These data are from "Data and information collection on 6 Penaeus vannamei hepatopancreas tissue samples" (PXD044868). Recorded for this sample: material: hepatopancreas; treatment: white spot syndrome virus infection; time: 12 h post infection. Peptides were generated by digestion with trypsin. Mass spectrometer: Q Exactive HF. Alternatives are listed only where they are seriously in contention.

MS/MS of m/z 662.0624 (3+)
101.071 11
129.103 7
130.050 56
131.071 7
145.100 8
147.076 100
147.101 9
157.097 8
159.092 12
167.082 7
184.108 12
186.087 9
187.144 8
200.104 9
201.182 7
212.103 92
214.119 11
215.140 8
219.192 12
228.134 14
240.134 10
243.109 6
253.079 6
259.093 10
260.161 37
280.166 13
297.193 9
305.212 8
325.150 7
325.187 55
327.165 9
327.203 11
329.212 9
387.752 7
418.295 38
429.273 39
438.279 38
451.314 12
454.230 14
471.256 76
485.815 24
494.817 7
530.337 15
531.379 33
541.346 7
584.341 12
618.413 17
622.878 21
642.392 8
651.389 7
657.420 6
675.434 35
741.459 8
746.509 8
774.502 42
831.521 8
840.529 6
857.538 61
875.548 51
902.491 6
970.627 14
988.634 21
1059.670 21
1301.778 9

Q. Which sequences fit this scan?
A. [iTRAQ8plex]-LLSGVTIAQGGVLPNIQ (near certain, 99%)

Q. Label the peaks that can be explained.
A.
147.076 → y1
260.161 → y2
471.256 → y4
584.341 → y5
418.295 → b1
531.379 → b2
618.413 → b3
675.434 → b4
774.502 → b5
875.548 → b6
988.634 → b7
1059.670 → b8
1301.778 → b11
130.050 → y1-17
454.230 → y4-17
657.420 → b4-18
857.538 → b6-18
970.627 → b7-18
746.509 → a5
129.103 → internal GV-28
157.097 → internal GV
184.108 → internal PN-28
186.087 → internal QG
187.144 → internal TI-28
200.104 → internal AQ
212.103 → internal PN
214.119 → internal GGV
215.140 → internal TI
228.134 → internal NI
243.109 → internal QGG
325.187 → internal LPN
327.203 → internal GGVL
101.071 → imm. Q
305.212 → tag ion

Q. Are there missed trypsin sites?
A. No missed cleavages.

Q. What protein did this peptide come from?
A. Histone H2A (Q6PV61), residues 96 to 112; it is shared, with other genes numbering 12.